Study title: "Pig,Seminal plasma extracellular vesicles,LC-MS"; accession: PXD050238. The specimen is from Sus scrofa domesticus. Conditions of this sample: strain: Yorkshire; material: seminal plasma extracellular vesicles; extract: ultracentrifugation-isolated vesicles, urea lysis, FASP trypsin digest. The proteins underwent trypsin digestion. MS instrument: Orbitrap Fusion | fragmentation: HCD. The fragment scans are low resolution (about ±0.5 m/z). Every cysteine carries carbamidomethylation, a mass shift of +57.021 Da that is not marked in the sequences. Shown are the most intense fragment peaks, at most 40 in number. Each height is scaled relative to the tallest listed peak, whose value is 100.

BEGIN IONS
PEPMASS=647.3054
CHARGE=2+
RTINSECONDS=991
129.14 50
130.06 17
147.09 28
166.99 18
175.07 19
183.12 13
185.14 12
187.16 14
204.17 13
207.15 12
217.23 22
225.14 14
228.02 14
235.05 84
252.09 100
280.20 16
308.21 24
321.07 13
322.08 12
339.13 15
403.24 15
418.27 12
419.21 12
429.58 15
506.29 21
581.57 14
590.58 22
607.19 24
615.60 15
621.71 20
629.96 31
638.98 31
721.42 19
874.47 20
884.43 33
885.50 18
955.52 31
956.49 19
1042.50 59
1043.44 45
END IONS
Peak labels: b2 at 252.09; b2-NH3 at 235.05; y9 at 1042.50; y9+i at 1043.44; y7 at 884.43; y8 at 955.52; y5 at 607.19; y10^2 at 590.58; y4 at 506.29; y1 at 175.07; y8+i at 956.49; y6 at 721.42; b3 at 339.13; b3-H2O at 321.07
Top candidate: NHSAYNTPSFR
Estimated probability: 99%
Also possible: -
Formula: C56H80N18O18; Theoretical neutral mass: 1292.5898 Da; Error: +5.0 ppm; Share of listed intensity explained: 51%; Bonds covered: 8 of 10; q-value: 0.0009; Source protein: Dopey family member 2 (DOPEY2, A0A0B8RTR8); Protein positions: 1930-1940; Taxon: Sus scrofa; Residues whose order the peaks leave open: P8-F10